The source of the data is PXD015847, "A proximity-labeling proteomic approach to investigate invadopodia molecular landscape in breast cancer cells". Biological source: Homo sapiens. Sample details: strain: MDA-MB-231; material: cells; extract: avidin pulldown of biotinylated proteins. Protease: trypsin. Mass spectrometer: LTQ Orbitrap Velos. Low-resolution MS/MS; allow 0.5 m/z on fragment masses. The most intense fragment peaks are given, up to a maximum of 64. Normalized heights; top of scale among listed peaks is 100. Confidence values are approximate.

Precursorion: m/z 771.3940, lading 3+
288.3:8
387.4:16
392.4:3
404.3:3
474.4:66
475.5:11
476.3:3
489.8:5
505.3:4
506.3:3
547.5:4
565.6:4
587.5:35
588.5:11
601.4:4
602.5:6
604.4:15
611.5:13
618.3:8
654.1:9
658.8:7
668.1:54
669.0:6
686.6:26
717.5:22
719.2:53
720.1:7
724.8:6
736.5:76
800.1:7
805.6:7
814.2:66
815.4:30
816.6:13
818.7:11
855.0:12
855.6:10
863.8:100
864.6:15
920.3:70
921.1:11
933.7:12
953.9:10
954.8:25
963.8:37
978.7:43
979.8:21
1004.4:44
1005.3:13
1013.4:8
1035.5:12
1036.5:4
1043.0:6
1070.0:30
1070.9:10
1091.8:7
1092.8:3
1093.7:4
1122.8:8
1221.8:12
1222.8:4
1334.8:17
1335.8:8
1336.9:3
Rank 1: (+57.02)-DRFQLTDC(+57.02)QIYEVLSVIR
Confidence in the match: 50%
Not ruled out: D(+57.02)RFQLTDC(+57.02)QIYEVLSVIR (prob. 35%)
Same sequence; the site is what is uncertain.
Protein: Dihydropyrimidinase-related protein 2 (DPYSL2, Q16555)
Species: Homo sapiens
Peak annotations for the first candidate: b13++ = 863.8; b14++ = 920.3; b12++ = 814.2; y4 = 474.4; b10++ = 668.1; y8 = 978.7; b15++ = 963.8; y5 = 587.5; b17++ = 1070.0; y6 = 686.6; b15-H2O++ = 954.8; b5 = 717.5; y8 M+1 = 979.8; b10 = 1334.8; y3 = 387.4; b4 = 604.4; b9++ = 611.5; b7 = 933.7; b9 = 1221.8; y4 M+1 = 475.5; y5 M+1 = 588.5; y2 = 288.3; b10 M+1 = 1335.8; y9 = 1091.8; b8++ = 547.5; b8 = 1093.7; b9 M+1 = 1222.8; y9 M+1 = 1092.8